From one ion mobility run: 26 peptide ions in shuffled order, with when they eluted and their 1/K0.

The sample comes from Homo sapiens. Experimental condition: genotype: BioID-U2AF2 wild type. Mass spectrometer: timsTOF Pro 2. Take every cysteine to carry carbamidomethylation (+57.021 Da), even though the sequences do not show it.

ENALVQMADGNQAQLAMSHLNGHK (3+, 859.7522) RT 67.5 min; 1/K0 = 1.015
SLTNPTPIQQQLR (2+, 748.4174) RT 56.3 min; 1/K0 = 1.036
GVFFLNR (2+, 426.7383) RT 64.2 min; 1/K0 = 0.805
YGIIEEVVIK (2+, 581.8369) RT 73.0 min; 1/K0 = 0.911
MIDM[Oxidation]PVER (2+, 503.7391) RT 36.3 min; 1/K0 = 0.871
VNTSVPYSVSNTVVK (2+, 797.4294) RT 58.1 min; 1/K0 = 1.081
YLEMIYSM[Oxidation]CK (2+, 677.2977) RT 60.5 min; 1/K0 = 0.985
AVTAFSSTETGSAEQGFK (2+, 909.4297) RT 55.6 min; 1/K0 = 1.110
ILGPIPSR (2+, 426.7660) RT 49.8 min; 1/K0 = 0.815
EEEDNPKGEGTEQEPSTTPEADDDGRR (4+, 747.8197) RT 29.9 min; 1/K0 = 0.931
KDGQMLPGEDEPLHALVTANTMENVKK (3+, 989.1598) RT 68.0 min; 1/K0 = 1.188
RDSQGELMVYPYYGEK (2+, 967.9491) RT 60.3 min; 1/K0 = 1.159
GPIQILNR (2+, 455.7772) RT 54.2 min; 1/K0 = 0.830
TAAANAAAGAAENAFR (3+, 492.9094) RT 53.5 min; 1/K0 = 0.860
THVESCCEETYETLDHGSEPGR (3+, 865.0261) RT 42.2 min; 1/K0 = 1.043
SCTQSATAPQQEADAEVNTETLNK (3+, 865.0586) RT 51.2 min; 1/K0 = 1.004
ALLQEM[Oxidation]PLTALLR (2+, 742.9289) RT 87.3 min; 1/K0 = 1.043
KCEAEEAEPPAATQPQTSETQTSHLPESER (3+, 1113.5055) RT 42.9 min; 1/K0 = 1.081
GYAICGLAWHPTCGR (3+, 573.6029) RT 62.6 min; 1/K0 = 0.911
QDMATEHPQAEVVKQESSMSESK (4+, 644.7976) RT 42.3 min; 1/K0 = 0.947
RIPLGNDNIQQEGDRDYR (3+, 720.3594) RT 43.5 min; 1/K0 = 0.956
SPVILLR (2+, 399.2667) RT 56.7 min; 1/K0 = 0.805
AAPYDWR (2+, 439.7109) RT 40.9 min; 1/K0 = 0.797
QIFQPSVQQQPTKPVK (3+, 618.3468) RT 45.7 min; 1/K0 = 0.931
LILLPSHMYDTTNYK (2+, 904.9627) RT 69.7 min; 1/K0 = 1.163
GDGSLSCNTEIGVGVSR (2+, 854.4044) RT 54.8 min; 1/K0 = 1.083